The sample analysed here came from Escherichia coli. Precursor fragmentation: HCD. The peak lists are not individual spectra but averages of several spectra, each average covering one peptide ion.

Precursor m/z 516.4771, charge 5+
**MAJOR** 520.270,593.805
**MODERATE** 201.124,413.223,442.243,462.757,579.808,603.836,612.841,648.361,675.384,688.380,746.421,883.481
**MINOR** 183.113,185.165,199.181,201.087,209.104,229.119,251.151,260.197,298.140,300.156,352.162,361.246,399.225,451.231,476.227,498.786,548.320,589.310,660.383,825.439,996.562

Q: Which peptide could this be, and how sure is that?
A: GRDFIVHVDFPAEVIHAWQTLK
Probability: 99%

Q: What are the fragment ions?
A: 201.087 [internal-AE] | 201.124 [internal-EV-CO] | 209.104 [internal-HA] | 229.119 [internal-EV] | 251.151 [internal-IH] | 260.197 [y2] | 298.140 [internal-PAE] | 300.156 [internal-AEV] | 352.162 [internal-HVD] | 361.246 [y3] | 413.223 [b7^2+] | 442.243 [y7^2+] | 451.231 [internal-VHVD] | 462.757 [b8^2+] | 476.227 [b4] | 498.786 [y8^2+] | 520.270 [b9^2+] | 548.320 [y9^2+] | 589.310 [b5] | 593.805 [b10^2+] | 603.836 [y10-H2O^2+] | 612.841 [y10^2+] | 648.361 [y11^2+] | 660.383 [a6] | 675.384 [y5] | 688.380 [b6] | 746.421 [y6] | 825.439 [b7] | 883.481 [y7] | 996.562 [y8]